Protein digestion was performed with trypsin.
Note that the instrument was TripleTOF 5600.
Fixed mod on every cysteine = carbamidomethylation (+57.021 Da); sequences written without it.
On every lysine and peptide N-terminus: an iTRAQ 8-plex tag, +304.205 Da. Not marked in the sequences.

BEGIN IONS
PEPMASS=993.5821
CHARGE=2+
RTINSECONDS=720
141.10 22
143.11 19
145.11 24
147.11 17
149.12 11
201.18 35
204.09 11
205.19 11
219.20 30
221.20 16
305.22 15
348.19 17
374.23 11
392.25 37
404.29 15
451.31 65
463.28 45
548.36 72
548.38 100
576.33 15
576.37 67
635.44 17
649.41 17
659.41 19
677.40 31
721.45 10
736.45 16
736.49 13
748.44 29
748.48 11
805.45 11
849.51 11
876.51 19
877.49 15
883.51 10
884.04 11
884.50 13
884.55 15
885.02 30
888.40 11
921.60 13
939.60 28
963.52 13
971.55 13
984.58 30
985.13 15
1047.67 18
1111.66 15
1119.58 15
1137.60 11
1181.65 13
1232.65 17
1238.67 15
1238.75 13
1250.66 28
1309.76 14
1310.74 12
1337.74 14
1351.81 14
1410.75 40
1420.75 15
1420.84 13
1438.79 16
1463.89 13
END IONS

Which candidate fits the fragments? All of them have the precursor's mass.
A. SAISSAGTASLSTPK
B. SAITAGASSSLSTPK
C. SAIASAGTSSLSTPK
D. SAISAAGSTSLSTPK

The answer is SAITAGASSSLSTPK, option B.

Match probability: 99%
Peaks accounted for: b1 392.25, y1 451.31, b2 463.28, y2 548.38, b3 576.37, y3 649.41, b4-H2O 659.41, b4 677.40, y4 736.45, b5 748.44, b7 876.51, p-H2O 2+ 984.58, b10-H2O 1119.58, b10 1137.60, y9 1181.65, y10 1238.67, b12 1337.74, y12 1410.75, b13-H2O 1420.75, b13 1438.79